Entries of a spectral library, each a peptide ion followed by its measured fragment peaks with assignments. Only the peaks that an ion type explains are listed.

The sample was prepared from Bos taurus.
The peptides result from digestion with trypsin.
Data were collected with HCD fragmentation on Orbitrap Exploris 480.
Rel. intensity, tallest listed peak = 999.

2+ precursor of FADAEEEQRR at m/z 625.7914
(112.087; 78) = imm(R-NH3)
(120.081; 760) = imm(F)
(159.076; 101) = int(AD-CO)
(175.119; 318) = y1
(187.071; 73) = int(AD)
(191.118; 323) = a2
(219.113; 169) = b2
(258.109; 62) = int(EQ)
(334.139; 199) = b3
(359.185; 152) = y5++
(423.708; 57) = y6++
(459.225; 999) = y7++
(459.275; 64) = y3
(516.739; 150) = y8++
(552.259; 140) = y9++
(571.296; 92) = y4-NH3
(617.276; 75) = prec-NH3++
(700.338; 156) = y5-NH3
(829.380; 116) = y6-NH3
(900.416; 132) = y7-NH3
(1015.444; 262) = y8-NH3
(1032.473; 85) = y8
(1076.465; 63) = b9
(1086.481; 133) = y9-NH3
Estimated probability: 0.99

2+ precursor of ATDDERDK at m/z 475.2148
(129.102; 314) = y1-H2O
(130.086; 96) = y1-NH3
(145.097; 588) = a2
(147.113; 143) = y1
(155.081; 153) = b2-H2O
(173.092; 305) = b2
(189.087; 67) = int(TD-CO)
(217.081; 83) = int(TD)
(270.108; 57) = b3-H2O
(331.658; 125) = y5++
(389.172; 165) = y6++
(418.240; 99) = y3
(430.690; 123) = y7-H2O++
(439.695; 487) = y7++
(466.209; 72) = prec-H2O++
(516.204; 50) = int(DDER)
(529.273; 80) = y4-H2O
(547.283; 559) = y4
(644.299; 60) = y5-H2O
(662.310; 459) = y5
(759.326; 123) = y6-H2O
(777.337; 999) = y6
(803.316; 49) = b7
(860.374; 59) = y7-H2O
(878.384; 226) = y7
Estimated probability: 0.99

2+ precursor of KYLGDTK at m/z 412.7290
(129.102; 999) = y1-H2O
(130.086; 169) = y1-NH3
(136.075; 292) = imm(Y)
(147.113; 267) = y1
(230.150; 99) = y2-H2O
(248.160; 504) = y2
(274.154; 31) = b2-H2O
(275.138; 45) = b2-NH3
(286.138; 36) = int(LGD)
(292.165; 34) = b2
(363.184; 32) = y3
(420.208; 134) = y4
(449.203; 44) = int(YLGD)
(533.292; 218) = y5
(560.271; 39) = b5-NH3
(577.298; 78) = b5
(678.343; 27) = b6
(696.356; 276) = y6
Estimated probability: 0.99